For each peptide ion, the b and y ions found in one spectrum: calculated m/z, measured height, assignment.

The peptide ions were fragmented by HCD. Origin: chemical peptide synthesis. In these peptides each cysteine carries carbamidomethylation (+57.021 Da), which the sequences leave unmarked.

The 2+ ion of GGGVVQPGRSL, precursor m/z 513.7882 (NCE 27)
```
Mz = 172.072; h = 3; id = b(3)
Mz = 219.134; h = 2; id = y(2)
Mz = 271.140; h = 36; id = b(4)
Mz = 370.208; h = 20; id = b(5)
Mz = 378.722; h = 3; id = y(7)++
Mz = 432.257; h = 2; id = y(4)
Mz = 498.267; h = 10; id = b(6)
Mz = 529.309; h = 100; id = y(5)
Mz = 657.368; h = 48; id = y(6)
Mz = 756.436; h = 46; id = y(7)
Mz = 808.442; h = 2; id = b(9)
```

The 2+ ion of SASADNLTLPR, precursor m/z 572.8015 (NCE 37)
```
Mz = 159.076; h = 81; id = b(2)
Mz = 175.119; h = 18; id = y(1)
Mz = 246.108; h = 19; id = b(3)
Mz = 272.172; h = 71; id = y(2)
Mz = 385.256; h = 36; id = y(3)
Mz = 432.173; h = 3; id = b(5)
Mz = 486.303; h = 100; id = y(4)
Mz = 599.388; h = 38; id = y(5)
Mz = 659.299; h = 1; id = b(7)
Mz = 713.430; h = 62; id = y(6)
Mz = 828.457; h = 59; id = y(7)
Mz = 899.495; h = 31; id = y(8)
Mz = 970.484; h = 1; id = b(10)
Mz = 986.527; h = 52; id = y(9)
Mz = 1057.564; h = 1; id = y(10)
```

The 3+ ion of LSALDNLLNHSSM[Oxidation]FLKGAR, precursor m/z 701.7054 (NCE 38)
```
Mz = 175.119; h = 55; id = y(1)
Mz = 201.123; h = 100; id = b(2)
Mz = 246.156; h = 9; id = y(2)
Mz = 272.160; h = 43; id = b(3)
Mz = 303.178; h = 77; id = y(3)
Mz = 431.272; h = 62; id = y(4)
Mz = 463.250; h = 5; id = y(8)++
Mz = 500.271; h = 5; id = b(5)
Mz = 506.766; h = 7; id = y(9)++
Mz = 544.357; h = 32; id = y(5)
Mz = 575.295; h = 45; id = y(10)++
Mz = 614.314; h = 27; id = b(6)
Mz = 632.317; h = 43; id = y(11)++
Mz = 633.328; h = 5; id = b(12)++
Mz = 688.859; h = 27; id = y(12)++
Mz = 691.425; h = 39; id = y(6)
Mz = 727.398; h = 16; id = b(7)
Mz = 745.401; h = 23; id = y(13)++
Mz = 802.422; h = 29; id = y(14)++
Mz = 838.460; h = 9; id = y(7)
Mz = 859.936; h = 34; id = y(15)++
Mz = 916.478; h = 25; id = y(16)++
Mz = 925.492; h = 32; id = y(8)
Mz = 951.996; h = 9; id = y(17)++
Mz = 995.512; h = 29; id = y(18)++
Mz = 1012.524; h = 77; id = y(9)
Mz = 1149.583; h = 39; id = y(10)
Mz = 1263.626; h = 43; id = y(11)
Mz = 1376.710; h = 7; id = y(12)
```

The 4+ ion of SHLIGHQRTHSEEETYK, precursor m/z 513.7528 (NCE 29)
```
Mz = 147.113; h = 17; id = y(1)
Mz = 225.098; h = 60; id = b(2)
Mz = 310.176; h = 6; id = y(2)
Mz = 323.177; h = 3; id = b(6)++
Mz = 338.182; h = 14; id = b(3)
Mz = 389.876; h = 9; id = b(10)+++
Mz = 411.224; h = 6; id = y(3)
Mz = 418.887; h = 9; id = b(11)+++
Mz = 443.195; h = 3; id = y(7)++
Mz = 461.901; h = 6; id = b(12)+++
Mz = 504.915; h = 6; id = b(13)+++
Mz = 515.574; h = 6; id = y(12)+++
Mz = 515.781; h = 3; id = b(9)++
Mz = 534.582; h = 17; id = y(13)+++
Mz = 540.266; h = 6; id = y(4)
Mz = 547.929; h = 11; id = b(14)+++
Mz = 572.276; h = 37; id = y(14)+++
Mz = 581.612; h = 9; id = b(15)+++
Mz = 584.310; h = 11; id = b(10)++
Mz = 609.971; h = 100; id = y(15)+++
Mz = 640.299; h = 3; id = y(10)++
Mz = 669.309; h = 23; id = y(5)
Mz = 704.329; h = 14; id = y(11)++
Mz = 798.352; h = 6; id = y(6)
Mz = 801.369; h = 20; id = y(13)++
Mz = 821.390; h = 9; id = b(14)++
Mz = 857.911; h = 6; id = y(14)++
Mz = 871.914; h = 6; id = b(15)++
Mz = 885.384; h = 6; id = y(7)
```